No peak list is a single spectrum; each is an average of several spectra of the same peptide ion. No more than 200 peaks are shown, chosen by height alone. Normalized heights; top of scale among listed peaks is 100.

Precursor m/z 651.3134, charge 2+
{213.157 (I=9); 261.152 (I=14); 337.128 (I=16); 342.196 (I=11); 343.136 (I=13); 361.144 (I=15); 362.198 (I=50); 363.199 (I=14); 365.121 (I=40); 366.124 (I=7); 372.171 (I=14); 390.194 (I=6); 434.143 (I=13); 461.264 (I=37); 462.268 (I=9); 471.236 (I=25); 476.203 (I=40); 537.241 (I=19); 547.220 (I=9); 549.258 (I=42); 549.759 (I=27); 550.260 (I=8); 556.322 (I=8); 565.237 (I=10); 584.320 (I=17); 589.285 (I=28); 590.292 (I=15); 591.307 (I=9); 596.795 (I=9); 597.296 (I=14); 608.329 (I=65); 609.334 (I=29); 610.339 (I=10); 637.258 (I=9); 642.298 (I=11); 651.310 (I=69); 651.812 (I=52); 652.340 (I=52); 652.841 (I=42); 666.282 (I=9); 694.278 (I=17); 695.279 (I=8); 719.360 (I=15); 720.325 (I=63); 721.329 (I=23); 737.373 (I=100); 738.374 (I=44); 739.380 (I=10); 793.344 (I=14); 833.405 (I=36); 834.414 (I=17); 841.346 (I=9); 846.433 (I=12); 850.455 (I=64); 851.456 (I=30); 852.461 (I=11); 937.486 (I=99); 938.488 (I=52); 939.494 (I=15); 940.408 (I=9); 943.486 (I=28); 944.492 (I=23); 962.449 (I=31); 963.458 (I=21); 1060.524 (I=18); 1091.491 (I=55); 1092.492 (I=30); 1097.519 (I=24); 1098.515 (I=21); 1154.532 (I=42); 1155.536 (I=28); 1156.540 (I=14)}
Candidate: FGC[Carbamidomethyl]SLEFVTNK (confidence 99%)
Modified residues: carbamidomethylation on C3; Elemental formula: C58H88N14O18S; Theoretical neutral mass: 1300.6122 Da; Matched intensity: 65%; Residues the ladder does not order: N10-K11
Assignments:
261.15: y(2)+
362.20: y(3)+
461.26: y(4)+
608.33: y(5)+
737.37: y(6)+
850.46: y(7)+
937.49: y(8)+
1097.52: y(9)+
549.26: y(9)++
1154.53: y(10)+
365.12: b(3)+
565.24: b(5)+
694.28: b(6)+
841.35: b(7)+
940.41: b(8)+
591.31: y(5)-NH3+
719.36: y(6)-H2O+
434.14: b(4)-H2O+
547.22: b(5)-H2O+
337.13: a(3)+
537.24: a(5)+
666.28: a(6)+
642.30: precursor-H2O++
651.31: precursor++
343.14: int. C[Carbamidomethyl]SL-H2O
361.14: int. C[Carbamidomethyl]SL
390.19: int. LEF
363.20: y(3)+ 13C
366.12: b(3)+ 13C
462.27: y(4)+ 13C
549.76: y(9)++ 13C
550.26: y(9)++ 13C2
609.33: y(5)+ 13C
610.34: y(5)+ 13C2
651.81: precursor++ 13C
695.28: b(6)+ 13C
738.37: y(6)+ 13C
739.38: y(6)+ 13C2
851.46: y(7)+ 13C
852.46: y(7)+ 13C2
938.49: y(8)+ 13C
939.49: y(8)+ 13C2
1098.52: y(9)+ 13C
1155.54: y(10)+ 13C
1156.54: y(10)+ 13C2

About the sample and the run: Species sampled: Zea mays. Acquired with CID fragmentation.